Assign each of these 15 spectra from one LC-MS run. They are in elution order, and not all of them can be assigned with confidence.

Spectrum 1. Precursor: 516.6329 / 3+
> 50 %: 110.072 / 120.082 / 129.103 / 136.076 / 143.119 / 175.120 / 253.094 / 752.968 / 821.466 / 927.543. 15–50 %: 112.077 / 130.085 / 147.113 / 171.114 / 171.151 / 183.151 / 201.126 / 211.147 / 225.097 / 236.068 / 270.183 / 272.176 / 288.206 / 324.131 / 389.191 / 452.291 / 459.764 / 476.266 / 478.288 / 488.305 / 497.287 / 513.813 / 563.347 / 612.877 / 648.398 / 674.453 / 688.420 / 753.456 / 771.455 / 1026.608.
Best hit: DHAVVVGVYR[Methyl]PPPK - tentative
Matched peaks: 147.113 y1 | 171.114 y3^2 | 771.455 y6 | 927.543 y8 | 1026.608 y9 | 513.813 y9^2 | 563.347 y10^2 | 612.877 y11^2 | 648.398 y12^2 | 478.288 y13^3 | 253.094 b2 | 324.131 b3 | 129.103 y1-H2O | 130.085 y1-NH3 | 225.097 a2 | 270.183 int. AVV | 110.072 Imm-H | 136.076 Imm-Y

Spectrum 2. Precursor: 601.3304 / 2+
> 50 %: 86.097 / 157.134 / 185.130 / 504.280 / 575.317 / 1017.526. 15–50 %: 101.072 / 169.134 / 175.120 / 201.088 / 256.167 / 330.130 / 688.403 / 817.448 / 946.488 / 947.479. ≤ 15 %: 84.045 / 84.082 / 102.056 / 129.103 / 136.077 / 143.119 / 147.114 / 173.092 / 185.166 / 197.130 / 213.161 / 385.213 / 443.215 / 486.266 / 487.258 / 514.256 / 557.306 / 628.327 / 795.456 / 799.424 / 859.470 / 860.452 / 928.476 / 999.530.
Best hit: EAIAELE[Methyl]REK - tentative / EAIAELERE[Methyl]K - tentative / EAIAELER[Methyl]EK - speculative
Protein match: Plectin (PLEC, Q15149)
Matched peaks for the leading candidate: 147.114 y1 | 575.317 y4 | 688.403 y5 | 817.448 y6 | 201.088 b2 | 385.213 b4 | 514.256 b5 | 129.103 y1-H2O | 557.306 y4-H2O | 102.056 a1 | 173.092 a2 | 256.167 int. AIA | 84.045 Imm-E-H2O | 84.082 Imm-K-NH3 | 86.097 Imm-L/I

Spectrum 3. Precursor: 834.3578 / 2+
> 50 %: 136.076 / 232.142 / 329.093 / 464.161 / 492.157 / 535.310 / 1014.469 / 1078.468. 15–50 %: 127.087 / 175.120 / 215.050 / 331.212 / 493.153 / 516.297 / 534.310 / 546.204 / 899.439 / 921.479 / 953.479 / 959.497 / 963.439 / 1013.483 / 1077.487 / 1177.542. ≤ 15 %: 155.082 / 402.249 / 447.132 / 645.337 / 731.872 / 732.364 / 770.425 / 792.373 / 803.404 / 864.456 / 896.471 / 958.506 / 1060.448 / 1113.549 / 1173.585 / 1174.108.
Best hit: C[Pyro-carbamidomethyl]ANYVNGNM[Oxidation]ENAVGR - fair
Matched peaks: 175.120 y1 | 232.142 y2 | 331.212 y3 | 402.249 y4 | 516.297 y5 | 645.337 y6 | 792.373 y7 | 963.439 y9 | 1077.487 y10 | 215.050 b2 | 329.093 b3 | 492.157 b4 | 899.439 y9-CH4SO | 1013.483 y10-CH4SO | 1060.448 y10-NH3 | 464.161 a4 | 136.076 Imm-Y

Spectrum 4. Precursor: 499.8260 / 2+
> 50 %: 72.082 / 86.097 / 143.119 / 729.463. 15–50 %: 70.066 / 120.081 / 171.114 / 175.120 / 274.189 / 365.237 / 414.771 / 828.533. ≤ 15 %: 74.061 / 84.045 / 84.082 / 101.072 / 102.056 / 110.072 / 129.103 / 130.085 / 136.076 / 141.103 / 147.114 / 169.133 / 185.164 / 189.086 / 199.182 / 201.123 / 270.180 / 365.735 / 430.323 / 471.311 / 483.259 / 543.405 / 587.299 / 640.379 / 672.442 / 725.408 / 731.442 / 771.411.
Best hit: GLVGEIIK[Methyl]R - good
Matched peaks: 175.120 y1 | 543.405 y4 | 672.442 y5 | 729.463 y6 | 365.237 y6^2 | 828.533 y7 | 414.771 y7^2 | 471.311 y8^2 | 171.114 b2 | 270.180 b3 | 143.119 a2 | 72.082 Imm-V | 84.045 Imm-E-H2O | 86.097 Imm-L/I | 102.056 Imm-E

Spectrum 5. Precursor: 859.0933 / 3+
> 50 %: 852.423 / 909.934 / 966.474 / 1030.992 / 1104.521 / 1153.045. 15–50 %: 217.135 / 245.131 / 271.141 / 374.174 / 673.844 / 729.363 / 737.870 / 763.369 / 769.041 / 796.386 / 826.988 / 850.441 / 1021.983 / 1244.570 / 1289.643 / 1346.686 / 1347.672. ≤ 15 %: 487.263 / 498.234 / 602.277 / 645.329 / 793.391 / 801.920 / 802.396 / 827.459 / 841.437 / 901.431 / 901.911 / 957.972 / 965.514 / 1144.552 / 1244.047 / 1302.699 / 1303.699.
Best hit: VGNPFELDTQQGPQVDK[Methyl]EQFER - speculative / VGNPFELDTQQGPQVDKEQFE[Methyl]R - speculative / VGNPFELDTQQGPQVDKE[Methyl]QFER - speculative
Matched peaks for the leading candidate: 850.441 y6 | 1289.643 y10 | 645.329 y10^2 | 1346.686 y11 | 673.844 y11^2 | 737.870 y12^2 | 852.423 y14^2 | 909.934 y15^2 | 966.474 y16^2 | 1030.992 y17^2 | 1104.521 y18^2 | 1153.045 y19^2 | 769.041 y19^3 | 271.141 b3 | 729.363 y12-NH3^2 | 793.391 y13-NH3^2 | 901.431 y15-NH3^2 | 957.972 y16-NH3^2 | 1021.983 y17-H2O^2 | 1144.552 y19-NH3^2 | 498.234 b5-NH3 | 374.174 int. PFE

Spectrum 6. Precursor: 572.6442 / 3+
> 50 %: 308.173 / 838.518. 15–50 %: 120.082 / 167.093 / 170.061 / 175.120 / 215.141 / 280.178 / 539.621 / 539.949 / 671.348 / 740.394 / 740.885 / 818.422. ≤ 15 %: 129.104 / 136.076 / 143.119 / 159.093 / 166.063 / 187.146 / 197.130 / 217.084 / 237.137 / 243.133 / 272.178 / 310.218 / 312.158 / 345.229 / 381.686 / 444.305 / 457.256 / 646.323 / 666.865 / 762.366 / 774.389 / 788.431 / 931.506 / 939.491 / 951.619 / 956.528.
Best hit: no reliable match

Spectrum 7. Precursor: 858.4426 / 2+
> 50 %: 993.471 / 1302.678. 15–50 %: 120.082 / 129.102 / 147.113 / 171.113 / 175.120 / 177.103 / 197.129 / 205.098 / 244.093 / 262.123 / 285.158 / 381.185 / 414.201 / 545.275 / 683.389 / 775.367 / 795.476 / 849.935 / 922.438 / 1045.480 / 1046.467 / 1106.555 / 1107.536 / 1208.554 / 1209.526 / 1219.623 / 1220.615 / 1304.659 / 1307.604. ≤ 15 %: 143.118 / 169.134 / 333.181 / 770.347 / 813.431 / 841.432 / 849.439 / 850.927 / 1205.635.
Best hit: VANEPVLAFTQ[Deamidated]GSPER - good
Protein match: Delta-1-pyrroline-5-carboxylate dehydrogenase, mitochondrial (ALDH4A1, P30038)
Matched peaks: 175.120 y1 | 545.275 y5 | 775.367 y7 | 922.438 y8 | 993.471 y9 | 1106.555 y10 | 1205.635 y11 | 1302.678 y12 | 171.113 b2 | 285.158 b3 | 414.201 b4 | 143.118 a2 | 849.439 prec-H2O^2 | 849.935 prec-NH3^2 | 169.134 int. PV-CO | 197.129 int. PV | 244.093 int. NE | 120.082 Imm-F

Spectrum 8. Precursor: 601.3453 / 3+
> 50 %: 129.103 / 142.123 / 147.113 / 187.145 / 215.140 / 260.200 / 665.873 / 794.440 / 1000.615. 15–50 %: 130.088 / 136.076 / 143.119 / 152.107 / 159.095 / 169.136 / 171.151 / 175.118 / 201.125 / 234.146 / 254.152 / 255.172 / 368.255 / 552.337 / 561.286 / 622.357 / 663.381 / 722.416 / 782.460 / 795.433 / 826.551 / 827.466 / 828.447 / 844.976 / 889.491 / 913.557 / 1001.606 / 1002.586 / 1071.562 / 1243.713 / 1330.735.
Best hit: LTGSLSGWSSPK[Methyl]DVILK - fair / LTGSLSGWSSPKD[Methyl]VILK - speculative
Protein match: Aconitate hydratase, mitochondrial (ACO2, Q99798)
Matched peaks for the leading candidate: 147.113 y1 | 260.200 y2 | 187.145 y3^2 | 826.551 y7 | 913.557 y8 | 1000.615 y9 | 1243.713 y11 | 622.357 y11^2 | 1330.735 y12 | 665.873 y12^2 | 722.416 y13^2 | 794.440 y15^2 | 844.976 y16^2 | 215.140 b2 | 828.447 b16^2 | 129.103 y1-H2O | 130.088 y1-NH3 | 254.152 b3-H2O | 201.125 int. SL

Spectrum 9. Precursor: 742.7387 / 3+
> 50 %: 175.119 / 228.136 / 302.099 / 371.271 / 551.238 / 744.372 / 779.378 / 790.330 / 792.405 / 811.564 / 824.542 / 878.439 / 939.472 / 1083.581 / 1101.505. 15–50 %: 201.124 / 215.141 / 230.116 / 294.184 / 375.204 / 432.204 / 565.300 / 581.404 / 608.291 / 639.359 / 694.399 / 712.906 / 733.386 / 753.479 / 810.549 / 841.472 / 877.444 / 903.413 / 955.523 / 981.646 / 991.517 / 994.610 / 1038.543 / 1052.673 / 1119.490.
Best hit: RGTDEC[Carbamidomethyl]AIESIAVAATPIPK[Methyl]L - tentative
Matched peaks: 371.271 y3 | 581.404 y5 | 753.479 y7 | 824.542 y8 | 790.330 b7 | 903.413 b8 | 1119.490 b10 | 551.238 b10-H2O^2

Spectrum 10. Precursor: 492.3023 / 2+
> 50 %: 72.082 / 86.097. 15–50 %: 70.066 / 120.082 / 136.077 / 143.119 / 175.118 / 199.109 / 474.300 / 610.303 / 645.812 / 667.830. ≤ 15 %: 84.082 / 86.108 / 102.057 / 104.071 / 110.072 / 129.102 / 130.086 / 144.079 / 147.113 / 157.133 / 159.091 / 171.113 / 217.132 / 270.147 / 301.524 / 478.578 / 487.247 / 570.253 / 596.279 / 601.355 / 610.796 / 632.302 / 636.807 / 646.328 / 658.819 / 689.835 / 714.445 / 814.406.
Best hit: no peptide assigned

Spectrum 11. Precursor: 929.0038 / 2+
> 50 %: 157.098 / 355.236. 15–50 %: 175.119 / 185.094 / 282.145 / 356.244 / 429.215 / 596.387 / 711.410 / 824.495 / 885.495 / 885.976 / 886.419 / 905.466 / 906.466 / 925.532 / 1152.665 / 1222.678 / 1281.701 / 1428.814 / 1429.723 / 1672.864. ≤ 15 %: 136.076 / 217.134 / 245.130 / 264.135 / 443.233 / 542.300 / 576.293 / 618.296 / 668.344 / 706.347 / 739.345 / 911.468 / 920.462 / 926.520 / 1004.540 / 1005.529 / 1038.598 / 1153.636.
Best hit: no reliable match

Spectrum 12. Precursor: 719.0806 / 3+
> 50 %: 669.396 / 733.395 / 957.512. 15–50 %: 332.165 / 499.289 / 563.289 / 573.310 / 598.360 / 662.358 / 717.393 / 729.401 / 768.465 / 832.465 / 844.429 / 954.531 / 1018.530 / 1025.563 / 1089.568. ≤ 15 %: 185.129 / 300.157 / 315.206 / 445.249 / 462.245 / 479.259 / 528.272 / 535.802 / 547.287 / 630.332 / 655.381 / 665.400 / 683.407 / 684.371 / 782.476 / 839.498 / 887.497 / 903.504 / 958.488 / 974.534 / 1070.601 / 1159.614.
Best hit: SVK[Formyl]GLVAVITGGASGLGLATAER - speculative / [Formyl]-SVKGLVAVITGGASGLGLATAER - speculative
Matched peaks for the leading candidate: 547.287 y5 | 717.393 y7 | 887.497 y9 | 974.534 y10 | 1159.614 y13 | 683.407 b7 | 782.476 b8 | 957.512 y10-NH3 | 479.259 y10-NH3^2 | 665.400 b7-H2O | 315.206 a3

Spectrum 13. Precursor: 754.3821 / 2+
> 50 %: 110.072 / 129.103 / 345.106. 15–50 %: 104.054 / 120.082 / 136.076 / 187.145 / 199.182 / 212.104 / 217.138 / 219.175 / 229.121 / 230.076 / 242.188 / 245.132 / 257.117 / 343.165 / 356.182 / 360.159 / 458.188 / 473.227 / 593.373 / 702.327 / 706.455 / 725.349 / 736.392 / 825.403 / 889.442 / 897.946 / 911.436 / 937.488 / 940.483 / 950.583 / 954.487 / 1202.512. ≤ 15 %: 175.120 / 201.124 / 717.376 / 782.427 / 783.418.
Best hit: [Formyl]-EVVLQWFTENSK - speculative
Matched peaks: 725.349 y6 | 911.436 y7 | 257.117 b2 | 356.182 b3 | 783.418 b6 | 129.103 y1-H2O | 229.121 a2 | 120.082 Imm-F

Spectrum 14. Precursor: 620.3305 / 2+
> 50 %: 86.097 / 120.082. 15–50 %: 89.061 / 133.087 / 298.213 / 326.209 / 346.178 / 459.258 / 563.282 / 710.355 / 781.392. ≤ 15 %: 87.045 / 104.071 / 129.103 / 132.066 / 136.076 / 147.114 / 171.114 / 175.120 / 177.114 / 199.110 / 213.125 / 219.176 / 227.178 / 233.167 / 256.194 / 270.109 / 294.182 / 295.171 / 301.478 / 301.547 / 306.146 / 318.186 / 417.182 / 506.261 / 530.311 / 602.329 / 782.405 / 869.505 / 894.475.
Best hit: [Formyl]-GIFLAFGPDFK - good
Protein match: Glycerophosphocholine cholinephosphodiesterase ENPP6 (ENPP6, Q6UWR7)
Matched peaks: 147.114 y1 | 294.182 y2 | 506.261 y4 | 563.282 y5 | 710.355 y6 | 781.392 y7 | 894.475 y8 | 199.110 b2 | 346.178 b3 | 459.258 b4 | 129.103 y1-H2O | 171.114 a2 | 318.186 a3 | 270.109 int. GPD | 417.182 int. FGPD | 86.097 Imm-L/I | 120.082 Imm-F

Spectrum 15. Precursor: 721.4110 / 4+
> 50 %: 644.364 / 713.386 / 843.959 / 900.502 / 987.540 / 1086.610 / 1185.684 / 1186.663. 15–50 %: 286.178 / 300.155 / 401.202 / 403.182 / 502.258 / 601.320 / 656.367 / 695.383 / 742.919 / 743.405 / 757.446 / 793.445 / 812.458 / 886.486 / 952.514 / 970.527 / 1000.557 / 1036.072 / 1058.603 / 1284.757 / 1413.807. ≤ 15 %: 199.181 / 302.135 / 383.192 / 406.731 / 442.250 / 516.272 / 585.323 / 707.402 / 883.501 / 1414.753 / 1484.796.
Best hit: TALLDAAGVASLLTTAEVVVTEIPK[Methyl]EEK - speculative / TALLDAAGVASLLTTAEVVVTEIPKE[Methyl]EK - speculative / TALLDAAGVASLLTTAEVVVTEIPKEE[Methyl]K - speculative / TALLDAAGVASLLTTAEVVVTEIPKEEK[Methyl] - speculative
Protein match: 60 kDa heat shock protein, mitochondrial (HSPD1, P10809)
Matched peaks for the leading candidate: 644.364 y5 | 757.446 y6 | 886.486 y7 | 987.540 y8 | 1086.610 y9 | 1185.684 y10 | 1284.757 y11 | 1413.807 y12 | 707.402 y12^2 | 1484.796 y13 | 742.919 y13^2 | 793.445 y14^2 | 843.959 y15^2 | 900.502 y16^2 | 1000.557 y18^2 | 1036.072 y19^2 | 286.178 b3 | 585.323 b6 | 656.367 b7 | 713.386 b8 | 812.458 b9 | 883.501 b10 | 970.527 b11 | 695.383 b8-H2O | 952.514 b11-H2O | 300.155 int. LDA | 302.135 int. TAE | 383.192 int. K[Methyl]EE-H2O | 401.202 int. K[Methyl]EE | 403.182 int. TTAE

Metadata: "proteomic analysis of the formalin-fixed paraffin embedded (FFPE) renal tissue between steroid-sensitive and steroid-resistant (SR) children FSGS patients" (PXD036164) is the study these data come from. organism=Homo sapiens. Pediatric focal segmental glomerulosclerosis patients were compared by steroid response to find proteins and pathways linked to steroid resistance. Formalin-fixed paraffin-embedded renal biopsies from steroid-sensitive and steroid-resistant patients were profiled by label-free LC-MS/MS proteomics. Conditions of this sample: material: kidney biopsy, formalin-fixed paraffin-embedded; clinical group: focal segmental glomerulosclerosis (children). Enzyme used for proteolysis: trypsin. Instrument used: Q Exactive HF. Fragmentation used: HCD.